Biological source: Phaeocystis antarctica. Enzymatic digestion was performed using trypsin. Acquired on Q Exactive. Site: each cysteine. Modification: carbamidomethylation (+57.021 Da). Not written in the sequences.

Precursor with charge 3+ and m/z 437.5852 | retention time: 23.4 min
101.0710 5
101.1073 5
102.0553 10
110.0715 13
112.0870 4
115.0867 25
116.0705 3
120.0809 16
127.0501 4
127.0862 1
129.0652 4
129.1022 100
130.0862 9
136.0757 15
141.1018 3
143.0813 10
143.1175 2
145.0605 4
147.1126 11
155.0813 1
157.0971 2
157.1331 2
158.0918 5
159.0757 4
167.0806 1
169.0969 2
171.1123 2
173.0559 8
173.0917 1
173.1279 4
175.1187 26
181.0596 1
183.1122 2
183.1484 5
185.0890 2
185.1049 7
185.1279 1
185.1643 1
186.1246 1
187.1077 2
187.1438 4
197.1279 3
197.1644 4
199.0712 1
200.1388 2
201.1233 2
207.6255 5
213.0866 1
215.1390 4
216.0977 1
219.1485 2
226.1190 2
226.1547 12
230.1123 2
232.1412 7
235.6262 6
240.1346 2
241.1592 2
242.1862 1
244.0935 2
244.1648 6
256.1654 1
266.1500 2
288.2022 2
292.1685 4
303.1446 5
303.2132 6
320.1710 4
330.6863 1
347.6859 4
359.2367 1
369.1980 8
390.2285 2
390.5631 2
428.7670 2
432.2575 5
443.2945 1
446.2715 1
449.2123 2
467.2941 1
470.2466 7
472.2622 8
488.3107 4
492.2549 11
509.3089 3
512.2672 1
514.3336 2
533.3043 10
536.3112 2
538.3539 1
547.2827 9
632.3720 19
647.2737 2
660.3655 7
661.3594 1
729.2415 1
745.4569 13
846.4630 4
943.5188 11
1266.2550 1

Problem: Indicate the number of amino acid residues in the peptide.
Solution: 12 amino acid residues.

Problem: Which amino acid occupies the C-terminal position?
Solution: R = arginine.

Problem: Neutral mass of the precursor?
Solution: 1309.734 Da, the result of (m/z minus 1.00728) times 3.

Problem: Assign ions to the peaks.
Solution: 101.1073 = immonium K; 102.0553 = immonium E; 112.0870 = immonium R-NH3; 115.0867 = a2; 143.0813 = b2; 158.0918 = y1-NH3; 175.1187 = y1; 207.6255 = y3-H2O++; 240.1346 = b3; 303.2132 = y2; 330.6863 = y5++; 390.2285 = y10+++; 390.5631 = y10+++ iso1; 432.2575 = y3; 472.2622 = y8++; 509.3089 = internal PKPSV; 512.2672 = internal PSVLD; 536.3112 = y9++; 547.2827 = y4; 660.3655 = y5; 846.4630 = y7; 943.5188 = y8

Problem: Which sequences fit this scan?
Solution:
1. AAPKPSVLDEKR, 0.99